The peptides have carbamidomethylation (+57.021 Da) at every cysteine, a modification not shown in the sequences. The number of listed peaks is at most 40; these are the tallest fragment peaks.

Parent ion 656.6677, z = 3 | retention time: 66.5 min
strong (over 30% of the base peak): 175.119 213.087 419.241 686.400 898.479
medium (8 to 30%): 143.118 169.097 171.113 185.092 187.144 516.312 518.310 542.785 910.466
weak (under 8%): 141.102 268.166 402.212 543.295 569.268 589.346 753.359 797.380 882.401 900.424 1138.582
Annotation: 175.12: y1 +R, 419.24: y3 +PF, 518.31: y4 +V, 589.35: y5 +A, 686.40: y6 +P, 898.48: y8 +PD, 171.11: b2 +VA, 268.17: b3 +P, 402.21: y3-NH3, 143.12: a2, 141.10: int(AP-CO), 169.10: int(AP), 185.09: int(PD-CO), 213.09: int(PD)
Top hit: VAPPTINM(ox)TEPDPAVPFR - 0.90
Chemical formula: C88H138N22O27S; Calculated mass: 1966.9822 Da; Precursor mass error: -0.5 ppm; Bond coverage: 8 of 17; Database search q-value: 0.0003; Neutral mass: 1966.981 Da

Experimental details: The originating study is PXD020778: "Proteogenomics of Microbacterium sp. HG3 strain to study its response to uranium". The analysed material came from Microbacterium sp. The sample: strain: HG3. Proteins were cut into peptides with trypsin. The spectra were recorded on Q Exactive HF.